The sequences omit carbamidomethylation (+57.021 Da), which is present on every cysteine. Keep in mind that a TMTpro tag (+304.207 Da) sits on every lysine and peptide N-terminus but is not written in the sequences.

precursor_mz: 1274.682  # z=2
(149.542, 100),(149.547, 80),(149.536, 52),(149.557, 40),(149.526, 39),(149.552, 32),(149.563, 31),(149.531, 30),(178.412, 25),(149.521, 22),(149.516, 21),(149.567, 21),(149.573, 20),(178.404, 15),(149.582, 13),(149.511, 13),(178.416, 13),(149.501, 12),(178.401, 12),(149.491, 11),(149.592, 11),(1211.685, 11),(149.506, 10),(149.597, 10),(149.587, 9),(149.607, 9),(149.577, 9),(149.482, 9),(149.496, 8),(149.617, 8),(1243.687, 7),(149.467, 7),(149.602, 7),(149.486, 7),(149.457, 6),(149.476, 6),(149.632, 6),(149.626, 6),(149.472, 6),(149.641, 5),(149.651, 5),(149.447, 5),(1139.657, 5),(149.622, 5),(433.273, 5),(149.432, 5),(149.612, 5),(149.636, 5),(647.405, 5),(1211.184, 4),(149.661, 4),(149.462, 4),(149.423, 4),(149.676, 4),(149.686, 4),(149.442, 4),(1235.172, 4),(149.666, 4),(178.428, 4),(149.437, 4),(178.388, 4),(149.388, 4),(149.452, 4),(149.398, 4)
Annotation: {"433.273": "b1", "647.405": "b3"}
ID: QLTVQM[+15.9949]M[+15.9949]QNPQILAALQER
Confidence: 0.60
Precursor neutral mass: 2547.349 Da

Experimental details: Taxon: Homo sapiens. The sample: strain: HCT116; material: cell lysate; extract: soluble fraction after 48-58 °C heat gradient; multiplexed treatments: water control, O-acetyl-ADP-ribose, ADP-ribose, nicotinamide, NAD, AMP (1 mM each). Proteins were proteolysed with trypsin. Instrument used: Orbitrap Fusion Lumos. Fragmentation used: HCD.